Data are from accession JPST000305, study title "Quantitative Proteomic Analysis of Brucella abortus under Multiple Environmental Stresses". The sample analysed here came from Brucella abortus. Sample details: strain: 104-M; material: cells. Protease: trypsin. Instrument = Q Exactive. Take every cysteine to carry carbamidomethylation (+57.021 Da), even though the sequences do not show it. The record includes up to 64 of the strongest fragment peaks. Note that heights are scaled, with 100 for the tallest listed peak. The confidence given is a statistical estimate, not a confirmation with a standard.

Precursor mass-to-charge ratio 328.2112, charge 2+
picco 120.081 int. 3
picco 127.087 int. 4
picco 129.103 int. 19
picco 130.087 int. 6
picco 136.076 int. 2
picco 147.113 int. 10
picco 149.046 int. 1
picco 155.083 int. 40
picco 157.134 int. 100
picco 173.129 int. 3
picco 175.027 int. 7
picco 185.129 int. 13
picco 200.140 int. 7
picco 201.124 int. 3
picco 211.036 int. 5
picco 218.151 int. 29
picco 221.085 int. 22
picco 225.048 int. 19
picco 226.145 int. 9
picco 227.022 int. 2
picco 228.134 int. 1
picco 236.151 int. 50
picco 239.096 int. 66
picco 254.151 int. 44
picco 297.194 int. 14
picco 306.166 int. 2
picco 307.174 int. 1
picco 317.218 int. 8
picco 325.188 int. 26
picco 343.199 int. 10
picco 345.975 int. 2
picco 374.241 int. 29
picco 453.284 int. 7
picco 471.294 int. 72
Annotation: int(PG-CO) 127.087; y1-H2O 129.103; y1-NH3 130.087; y1 147.113; int(PG) 155.083; a2 157.134; b2 185.129; y2-H2O 200.140; y2-NH3 201.124; y2 218.151; int(GVA) 228.134; y5 2+ 236.151; int(PGV) 254.151; y3 317.218; int(PGVA) 325.188; y4 374.241; y5 471.294
Peptide call: AIPGVAK (confidence 99%)
PTMs: none
Theoretical neutral mass: 654.4065 Da
Mass error: +2.1 ppm
Cleavages seen: 5 of 6
Protein match: Oligopeptide ABC transporter, periplasmic oligopeptide-binding protein (BruAb2_0684, Q577U3)
Organism: Brucella abortus
Observed mass: 654.408 Da